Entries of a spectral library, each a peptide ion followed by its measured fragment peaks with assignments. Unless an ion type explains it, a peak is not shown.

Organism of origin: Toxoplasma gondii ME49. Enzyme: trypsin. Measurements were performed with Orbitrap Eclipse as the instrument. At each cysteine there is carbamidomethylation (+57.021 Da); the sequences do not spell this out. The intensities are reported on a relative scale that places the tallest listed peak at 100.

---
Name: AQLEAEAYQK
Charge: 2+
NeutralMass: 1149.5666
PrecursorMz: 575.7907
mz_array: [951.477, 200.103, 838.394, 709.353, 183.077, 509.273, 1062.505, 438.236, 638.316, 531.268, 275.172, 313.188, 820.386, 243.134, 258.145, 129.102, 257.162, 147.113, 201.087, 172.108, 292.130, 86.096, 215.139, 425.204, 136.076, 272.125, 101.071, 130.086, 442.233, 314.171, 934.447, 84.044, 625.279, 435.188, 443.213, 620.306, 363.167, 624.297, 401.168, 235.110, 821.368, 296.160, 84.081, 642.305, 102.055, 225.124]
intensity_array: [100, 71, 49, 41, 33, 16, 15, 14, 14, 10, 9, 9, 8, 7, 7, 5, 5, 4, 4, 4, 4, 3, 3, 3, 3, 3, 3, 2, 2, 2, 2, 2, 2, 2, 2, 2, 2, 2, 2, 2, 2, 1, 1, 1, 1, 1]
annotation: ["y8", "b2", "y7", "y6", "b2-NH3", "y4", "y9-NH3", "y3", "y5", "y9-H2O(2+)", "y2", "b3", "y7-H2O", "internal LE", "y2-NH3", "y1-H2O", "y2-H2O", "y1", "internal EA", "a2", "internal YQ", "Imm-L/I", "internal LE-CO", "b4-NH3", "Imm-Y", "internal AEA", "Imm-Q", "y1-NH3", "b4", "internal LEA", "y8-NH3", "Imm-E-H2O", "b6-NH3", "internal AEAY", "internal LEAE", "y5-H2O", "internal AYQ", "b6-H2O", "internal EAEA", "internal AY", "y7-NH3", "b3-NH3", "Imm-K-NH3", "b6", "Imm-E", "internal LE-H2O"]
Probability: 99%

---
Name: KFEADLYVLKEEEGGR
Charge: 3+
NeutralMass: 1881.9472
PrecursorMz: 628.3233
mz_array: [804.393, 676.292, 877.936, 917.468, 1016.545, 867.427, 704.362, 547.250, 622.648, 966.492, 1179.607, 136.075, 646.852, 289.161, 402.697, 739.880, 459.238, 1079.579, 418.206, 795.394, 591.278, 120.080, 175.120, 277.119]
intensity_array: [100, 62, 60, 60, 31, 29, 26, 25, 23, 22, 21, 20, 18, 16, 16, 16, 13, 11, 11, 11, 10, 10, 10, 6]
annotation: ["y7", "y6", "y15(2+)", "y8", "y9", "b7", "b6", "y5", "precursor-NH3(3+)", "b8", "y10", "Imm-Y", "y11(2+)", "y3", "y7(2+)", "y13(2+)", "y8(2+)", "b9", "y4", "y14-H2O(2+)", "b5", "Imm-F", "y1", "internal FE"]
Probability: 99%

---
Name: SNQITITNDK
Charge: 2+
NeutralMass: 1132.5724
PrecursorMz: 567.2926
mz_array: [691.361, 477.231, 804.444, 330.141, 202.082, 590.314, 101.071, 376.183, 457.751, 932.502, 313.115, 915.477, 262.140, 185.056, 460.204, 331.125, 215.139, 84.044, 214.155, 129.102, 359.156, 187.144, 197.128, 147.113, 243.109, 86.096, 673.349, 174.088, 914.491, 443.225, 242.151, 312.129, 674.332, 302.147, 216.098, 84.081, 459.218, 444.207, 130.086, 426.200, 787.417, 415.228, 358.172, 184.071]
intensity_array: [100, 53, 46, 30, 26, 22, 20, 16, 16, 15, 15, 13, 10, 10, 8, 7, 7, 6, 6, 6, 5, 5, 5, 5, 5, 4, 4, 3, 3, 3, 3, 3, 3, 3, 2, 2, 2, 2, 2, 2, 2, 2, 1, 1]
annotation: ["y6", "y4", "y7", "b3", "b2", "y5", "Imm-Q", "y3", "y8-H2O(2+)", "y8", "b3-NH3", "y8-NH3", "y2", "b2-NH3", "y4-NH3", "internal TND", "internal IT", "Imm-Q-NH3", "internal QI-CO", "y1-H2O", "y3-NH3", "internal IT-CO", "internal IT-H2O", "y1", "internal NQ", "Imm-L/I", "y6-H2O", "a2", "y8-H2O", "b4", "internal QI", "b3-H2O", "y6-NH3", "a3", "internal TN", "Imm-K-NH3", "y4-H2O", "internal ITND", "y1-NH3", "b4-NH3", "y7-NH3", "a4", "y3-H2O", "b2-H2O"]
Probability: 99%